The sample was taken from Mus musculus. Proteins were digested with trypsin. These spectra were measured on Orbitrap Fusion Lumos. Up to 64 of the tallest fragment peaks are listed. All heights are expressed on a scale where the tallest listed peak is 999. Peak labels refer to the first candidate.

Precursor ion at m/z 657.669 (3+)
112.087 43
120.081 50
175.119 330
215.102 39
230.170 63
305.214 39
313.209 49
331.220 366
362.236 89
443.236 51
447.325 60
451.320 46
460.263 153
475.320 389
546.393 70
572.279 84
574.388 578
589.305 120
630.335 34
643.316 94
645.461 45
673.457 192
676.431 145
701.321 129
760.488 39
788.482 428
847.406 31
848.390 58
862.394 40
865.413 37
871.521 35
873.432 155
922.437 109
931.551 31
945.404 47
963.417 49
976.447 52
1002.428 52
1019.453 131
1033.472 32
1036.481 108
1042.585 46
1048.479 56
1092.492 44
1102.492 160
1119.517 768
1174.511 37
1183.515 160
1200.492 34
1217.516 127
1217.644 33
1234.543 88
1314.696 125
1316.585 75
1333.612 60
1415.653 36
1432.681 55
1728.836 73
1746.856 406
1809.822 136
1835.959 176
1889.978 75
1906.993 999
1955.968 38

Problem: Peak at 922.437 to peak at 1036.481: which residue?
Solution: Difference 114.044, in line with asparagine (N) (residue mass 114.043).

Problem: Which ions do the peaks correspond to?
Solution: 175.119: y1 +R | 331.220: y2 +R | 460.263: y3 +E | 589.305: y4 +E | 865.413: y6 +FE | 922.437: y7 +G | 1036.481: y8 +N | 1183.515: y9 +M(ox) | 362.236: b1 +(tmtpro)-G | 475.320: b2 +L | 574.388: b3 +V | 673.457: b4 +V | 788.482: b5 +D | 313.209: y2-H2O | 443.236: y3-NH3 | 572.279: y4-NH3 | 701.321: y5-NH3 | 847.406: y6-H2O | 848.390: y6-NH3 | 1019.453: y8-NH3 | 1119.517: y9-CH4SO | 1234.543: y10-CH4SO | 1333.612: y11-CH4SO | 1432.681: y12-CH4SO | 871.521: b6-CH4SO | 1042.585: b8-CH4SO | 447.325: a2 | 546.393: a3 | 645.461: a4 | 760.488: a5 | 215.102: VD internal | 112.087: imm. R-NH3 | 120.081: imm. F | 305.214: whole tag

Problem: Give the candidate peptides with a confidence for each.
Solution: (tmtpro)-GLVVDM(ox)NGFEEERR (prob. 99%)

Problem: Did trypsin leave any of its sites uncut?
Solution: 1 left uncut: after R13.

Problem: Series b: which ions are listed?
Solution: b1, b2, b3, b4 and b5.

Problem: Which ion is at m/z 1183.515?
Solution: The m/z 1183.515 peak is y9, meaning the last 9 residues (MNGFEEERR), charge 1+.